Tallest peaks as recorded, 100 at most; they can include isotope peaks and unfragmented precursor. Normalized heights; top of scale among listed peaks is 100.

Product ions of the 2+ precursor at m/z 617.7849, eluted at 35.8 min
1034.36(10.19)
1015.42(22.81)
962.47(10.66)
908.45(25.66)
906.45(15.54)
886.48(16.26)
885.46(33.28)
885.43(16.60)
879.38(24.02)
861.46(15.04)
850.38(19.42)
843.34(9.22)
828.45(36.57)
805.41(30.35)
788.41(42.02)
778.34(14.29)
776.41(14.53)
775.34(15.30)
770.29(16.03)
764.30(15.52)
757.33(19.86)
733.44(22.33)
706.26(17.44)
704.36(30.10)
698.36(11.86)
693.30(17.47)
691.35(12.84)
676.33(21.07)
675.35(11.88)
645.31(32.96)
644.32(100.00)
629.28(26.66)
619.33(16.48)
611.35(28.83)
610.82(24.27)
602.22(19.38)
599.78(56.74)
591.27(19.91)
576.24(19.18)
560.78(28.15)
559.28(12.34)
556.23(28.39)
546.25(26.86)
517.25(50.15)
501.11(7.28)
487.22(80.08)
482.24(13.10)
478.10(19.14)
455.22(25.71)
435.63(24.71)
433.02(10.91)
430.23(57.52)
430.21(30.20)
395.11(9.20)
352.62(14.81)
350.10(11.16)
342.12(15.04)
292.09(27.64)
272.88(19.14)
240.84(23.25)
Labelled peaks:
y4	430.23
y6	644.32
y8	828.45
y9	885.46
b3	350.10
b7	706.26
Candidates, best first:
1. DSM(ox)GAIDVPADK (good, 90%)
Formula: C50H83N13O21S
Calculated mass: 1233.5547 Da
Precursor mass error: +0.4 ppm
Organism: Escherichia coli
Observed mass: 1233.555 Da
Order taken from the database: D1-M3, A5-I6, P9-K12

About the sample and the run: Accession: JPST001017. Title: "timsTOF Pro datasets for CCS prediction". Sample origin: Escherichia coli. Recorded for this sample: run type: fraction series; extract: tryptic digest, SCX StageTip fractionation; fraction: SCX fraction 2. The enzyme used for digestion was trypsin. Instrument of acquisition: timsTOF Pro.